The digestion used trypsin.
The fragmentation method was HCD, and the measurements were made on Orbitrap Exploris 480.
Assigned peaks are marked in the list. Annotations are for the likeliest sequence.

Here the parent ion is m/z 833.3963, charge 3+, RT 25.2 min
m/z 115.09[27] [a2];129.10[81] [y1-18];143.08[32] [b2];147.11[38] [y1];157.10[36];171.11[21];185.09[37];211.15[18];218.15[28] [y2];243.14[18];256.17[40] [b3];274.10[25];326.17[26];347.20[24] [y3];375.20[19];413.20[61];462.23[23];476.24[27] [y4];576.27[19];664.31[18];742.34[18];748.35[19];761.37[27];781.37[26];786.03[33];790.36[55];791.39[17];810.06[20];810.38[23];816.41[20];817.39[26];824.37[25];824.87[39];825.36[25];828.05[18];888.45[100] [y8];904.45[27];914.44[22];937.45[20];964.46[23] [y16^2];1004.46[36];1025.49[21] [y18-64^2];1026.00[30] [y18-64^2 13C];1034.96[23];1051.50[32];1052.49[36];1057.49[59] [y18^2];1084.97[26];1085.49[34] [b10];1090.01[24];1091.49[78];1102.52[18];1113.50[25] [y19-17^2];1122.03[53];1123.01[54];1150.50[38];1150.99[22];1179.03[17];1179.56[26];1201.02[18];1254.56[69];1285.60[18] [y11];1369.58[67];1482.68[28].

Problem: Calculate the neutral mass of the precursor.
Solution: Applying (m/z − 1.00728) × 3 yields 2497.167 Da.

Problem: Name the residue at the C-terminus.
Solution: K (lysine).

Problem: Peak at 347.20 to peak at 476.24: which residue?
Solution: The residue mass of glutamate (E) is 129.04, which matches the gap of 129.04.

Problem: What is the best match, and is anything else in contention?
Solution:
#1 AAIEGETHEFKSM(+15.99)YPAMIEEAK (0.95)

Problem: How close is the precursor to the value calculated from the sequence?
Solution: By calculation the m/z is 833.3908, which means an error of +6.6 ppm.

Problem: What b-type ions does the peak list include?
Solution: b2, b3 and b10.

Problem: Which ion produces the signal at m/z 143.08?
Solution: The identity of the m/z 143.08 peak is b2: the first 2 residues (AA), charge 1+.

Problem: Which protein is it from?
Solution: Rubrerythrin (C3Y92_09105, A0A4P6HKD0, Solidesulfovibrio carbinolicus), residues 71 to 92.